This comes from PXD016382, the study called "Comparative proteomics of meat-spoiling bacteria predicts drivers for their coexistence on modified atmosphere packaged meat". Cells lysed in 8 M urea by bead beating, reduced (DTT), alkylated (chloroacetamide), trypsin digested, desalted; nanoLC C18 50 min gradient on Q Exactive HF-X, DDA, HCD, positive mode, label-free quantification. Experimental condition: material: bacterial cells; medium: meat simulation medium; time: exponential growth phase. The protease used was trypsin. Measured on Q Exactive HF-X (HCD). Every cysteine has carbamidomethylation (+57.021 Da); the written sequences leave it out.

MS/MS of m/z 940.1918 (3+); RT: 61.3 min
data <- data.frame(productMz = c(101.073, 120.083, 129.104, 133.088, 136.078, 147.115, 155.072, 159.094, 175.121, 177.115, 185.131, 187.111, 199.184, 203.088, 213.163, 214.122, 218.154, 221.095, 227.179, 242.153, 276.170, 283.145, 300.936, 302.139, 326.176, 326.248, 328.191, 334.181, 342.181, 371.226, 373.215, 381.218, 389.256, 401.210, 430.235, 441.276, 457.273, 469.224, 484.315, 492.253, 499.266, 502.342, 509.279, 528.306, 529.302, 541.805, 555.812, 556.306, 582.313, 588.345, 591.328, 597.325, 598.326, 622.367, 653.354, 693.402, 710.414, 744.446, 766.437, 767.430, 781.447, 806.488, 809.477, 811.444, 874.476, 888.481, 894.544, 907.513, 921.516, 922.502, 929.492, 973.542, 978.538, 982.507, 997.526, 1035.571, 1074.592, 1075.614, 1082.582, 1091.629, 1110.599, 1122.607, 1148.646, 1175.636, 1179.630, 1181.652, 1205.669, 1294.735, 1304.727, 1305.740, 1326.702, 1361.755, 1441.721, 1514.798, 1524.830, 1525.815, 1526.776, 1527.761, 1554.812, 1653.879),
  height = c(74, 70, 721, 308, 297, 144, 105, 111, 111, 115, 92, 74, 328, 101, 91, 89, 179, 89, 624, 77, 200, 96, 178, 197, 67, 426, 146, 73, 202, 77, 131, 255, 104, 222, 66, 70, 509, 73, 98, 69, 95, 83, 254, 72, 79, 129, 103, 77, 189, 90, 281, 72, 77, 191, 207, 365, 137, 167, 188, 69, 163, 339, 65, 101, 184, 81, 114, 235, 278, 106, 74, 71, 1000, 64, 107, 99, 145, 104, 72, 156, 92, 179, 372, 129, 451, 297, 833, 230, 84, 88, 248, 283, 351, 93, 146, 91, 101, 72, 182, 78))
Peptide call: VSDVKPGQWLAIYGVGGLGN[Deamidated]LALQYAK
Assignment confidence: 99%
PTMs: deamidation on N20 | Precursor error: +16.7 ppm | Backbone bonds with an ion: 23 of 26 | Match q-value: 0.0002
Matched peaks: Imm-Q = 101.073 | y(1)-H2O = 129.104 | Imm-Y = 136.078 | y(1) = 147.115 | Imm-W = 159.094 | internal LA = 185.131 | b(2) = 187.111 | internal GVG = 214.122 | y(2) = 218.154 | internal YG = 221.095 | internal LQ = 242.153 | internal PGQ = 283.145 | b(3) = 302.139 | internal IYG = 334.181 | a(4) = 373.215 | y(3) = 381.218 | b(4) = 401.210 | internal SDVK = 430.235 | internal PGQW = 469.224 | y(4)-NH3 = 492.253 | b(9)²⁺ = 499.266 | y(4) = 509.279 | b(5) = 529.302 | b(10)²⁺ = 555.812 | internal PGQWL = 582.313 | b(11)²⁺ = 591.328 | y(5) = 622.367 | internal PGQWLA = 653.354 | y(6) = 693.402 | y(7) = 806.488 | b(8) = 811.444 | y(8) = 921.516 | y(9) = 978.538 | b(9) = 997.526 | y(10)-NH3 = 1074.592 | y(10) = 1091.629 | b(10) = 1110.599 | y(11) = 1148.646 | b(11) = 1181.652 | y(12) = 1205.669 | b(12) = 1294.735 | y(13) = 1304.727 | y(13) 13C = 1305.740 | y(14) = 1361.755 | y(15) = 1524.830 | b(16)-NH3 = 1653.879